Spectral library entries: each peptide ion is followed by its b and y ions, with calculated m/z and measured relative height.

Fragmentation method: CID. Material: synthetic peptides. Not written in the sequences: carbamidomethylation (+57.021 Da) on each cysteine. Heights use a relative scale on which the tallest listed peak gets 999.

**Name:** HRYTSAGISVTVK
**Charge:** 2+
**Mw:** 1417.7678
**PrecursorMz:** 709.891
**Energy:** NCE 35
m/z;Intensity;assignment
246.1812;183;y(2)
294.1673;172;b(2)
347.2289;343;y(3)
352.2211;37;y(7)^2+
358.6774;45;b(6)^2+
387.1881;177;b(7)^2+
431.2556;50;y(9)^2+
443.7301;415;b(8)^2+
446.2973;137;y(4)
457.2306;86;b(3)
487.2462;688;b(9)^2+
533.3293;369;y(5)
536.7803;300;b(10)^2+
558.2783;150;b(4)
563.3112;193;y(11)^2+
587.3042;999;b(11)^2+
636.8384;822;b(12)^2+
641.3617;250;y(12)^2+
645.3104;327;b(5)
646.4134;517;y(6)
703.4349;114;y(7)
716.3475;84;b(6)
773.3689;214;b(7)
774.4720;173;y(8)
861.5040;100;y(9)
886.4530;714;b(8)
962.5517;108;y(10)
973.4850;204;b(9)
1072.5535;785;b(10)
1125.6150;423;y(11)
1173.6011;240;b(11)
1272.6696;429;b(12)
1281.7162;22;y(12)

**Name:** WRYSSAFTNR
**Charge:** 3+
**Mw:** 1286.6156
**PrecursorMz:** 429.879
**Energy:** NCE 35
m/z;Intensity;assignment
172.0975;3;b(2)^2+
175.1190;128;y(1)
195.6084;50;y(3)^2+
253.6292;6;b(3)^2+
269.1426;785;y(4)^2+
289.1619;208;y(2)
297.1452;47;b(4)^2+
304.6612;104;y(5)^2+
340.6612;102;b(5)^2+
343.1877;32;b(2)
348.1772;45;y(6)^2+
376.1797;515;b(6)^2+
390.2096;913;y(3)
449.7140;491;b(7)^2+
473.2249;26;y(8)^2+
500.2378;132;b(8)^2+
506.2510;26;b(3)
537.2780;999;y(4)
551.2755;43;y(9)^2+
557.2593;16;b(9)^2+
593.2831;71;b(4)
608.3151;97;y(5)
680.3151;181;b(5)
695.3471;18;y(6)
751.3522;425;b(6)
782.3792;6;y(7)
898.4206;24;b(7)
945.4424;2;y(8)
999.4683;1;b(8)

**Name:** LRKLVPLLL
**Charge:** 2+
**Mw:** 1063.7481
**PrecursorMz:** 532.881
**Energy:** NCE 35
m/z;Intensity;assignment
245.1860;108;y(2)
256.1894;1;b(4)^2+
270.1924;12;b(2)
305.7236;2;b(5)^2+
354.2500;15;b(6)^2+
358.2700;7;y(3)
398.2874;17;b(3)
398.2888;17;y(7)^2+
410.7920;175;b(7)^2+
455.3228;297;y(4)
467.3340;999;b(8)^2+
476.3393;93;y(8)^2+
511.3715;122;b(4)
554.3912;18;y(5)
610.4399;428;b(5)
667.4753;1;y(6)
707.4927;20;b(6)
795.5703;11;y(7)
820.5767;199;b(7)
933.6608;17;b(8)
951.6713;2;y(8)

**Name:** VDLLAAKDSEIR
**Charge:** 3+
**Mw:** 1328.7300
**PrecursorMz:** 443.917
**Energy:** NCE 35
m/z;Intensity;assignment
175.1190;20;y(1)
209.1264;1;y(3)^2+
215.1026;154;b(2)
252.6425;4;y(4)^2+
288.2030;135;y(2)
310.1559;7;y(5)^2+
328.1867;118;b(3)
356.2236;16;b(7)^2+
374.2034;69;y(6)^2+
409.7220;107;y(7)^2+
413.7371;58;b(8)^2+
417.2456;18;y(3)
445.2405;11;y(8)^2+
457.2531;5;b(9)^2+
504.2776;50;y(4)
512.3079;23;b(5)
521.7744;14;b(10)^2+
558.3246;999;y(10)^2+
578.3164;2;b(11)^2+
583.3450;15;b(6)
615.8381;522;y(11)^2+
619.3046;110;y(5)
711.4399;2;b(7)
747.3995;16;y(6)
818.4366;5;y(7)
826.4669;4;b(8)
889.4738;4;y(8)
913.4989;1;b(9)
1002.5579;1;y(9)
1042.5415;1;b(10)